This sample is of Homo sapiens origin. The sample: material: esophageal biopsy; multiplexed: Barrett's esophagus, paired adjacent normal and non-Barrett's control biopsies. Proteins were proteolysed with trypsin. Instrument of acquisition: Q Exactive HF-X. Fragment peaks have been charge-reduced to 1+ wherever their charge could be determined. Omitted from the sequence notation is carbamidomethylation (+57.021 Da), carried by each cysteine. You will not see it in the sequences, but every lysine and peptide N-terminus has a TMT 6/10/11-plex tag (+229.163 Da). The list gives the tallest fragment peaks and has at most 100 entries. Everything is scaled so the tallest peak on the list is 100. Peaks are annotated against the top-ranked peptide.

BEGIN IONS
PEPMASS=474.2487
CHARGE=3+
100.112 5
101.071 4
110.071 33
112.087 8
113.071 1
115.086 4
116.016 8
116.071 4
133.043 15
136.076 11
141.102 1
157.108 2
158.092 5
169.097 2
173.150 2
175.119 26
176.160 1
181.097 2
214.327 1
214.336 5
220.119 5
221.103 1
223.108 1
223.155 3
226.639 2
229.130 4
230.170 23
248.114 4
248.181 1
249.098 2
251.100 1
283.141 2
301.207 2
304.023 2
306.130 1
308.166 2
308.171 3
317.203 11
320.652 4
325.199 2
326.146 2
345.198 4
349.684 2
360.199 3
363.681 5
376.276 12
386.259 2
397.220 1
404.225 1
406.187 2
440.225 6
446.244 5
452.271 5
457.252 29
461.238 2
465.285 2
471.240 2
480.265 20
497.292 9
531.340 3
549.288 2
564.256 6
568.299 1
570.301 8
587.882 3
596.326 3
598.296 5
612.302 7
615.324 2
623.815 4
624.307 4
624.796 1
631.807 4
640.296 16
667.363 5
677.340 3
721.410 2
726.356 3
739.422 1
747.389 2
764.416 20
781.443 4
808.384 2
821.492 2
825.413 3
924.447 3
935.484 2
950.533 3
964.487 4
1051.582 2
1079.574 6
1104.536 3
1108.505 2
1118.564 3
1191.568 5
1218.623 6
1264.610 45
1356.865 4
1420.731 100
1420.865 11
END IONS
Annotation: y1 (175.119); y3 (360.199); y4 (457.252); y4++ (229.130); y7 (781.443); y8++ (471.240); y9 (1104.536); b1 (317.203); b2 (480.265); b3 (640.296); b5 (808.384); b6 (964.487); b8 (1118.564); b9++ (623.815); y1-H2O (157.108); y1-NH3 (158.092); y4-NH3 (440.225); y5-NH3 (596.326); y6-NH3 (667.363); y7-NH3 (764.416); y8-NH3 (924.447); a2 (452.271); a3 (612.302); prec (1420.731); int(PGQ) (283.141); int(PAR) (325.199); Imm-Q (101.071); Imm-R-NH3 (112.087); Imm-C(cam) (133.043); Imm-Y (136.076); whole tag (230.170)
Sequence: SYCPARPGQR
Estimated confidence: 99%
Modified residues: only the fixed ones
Monoisotopic mass: 1419.7244 Da
Bonds covered: 8 of 9
Species: Homo sapiens
Measured neutral mass: 1419.724 Da
Order not shown by the fragments: P4-A5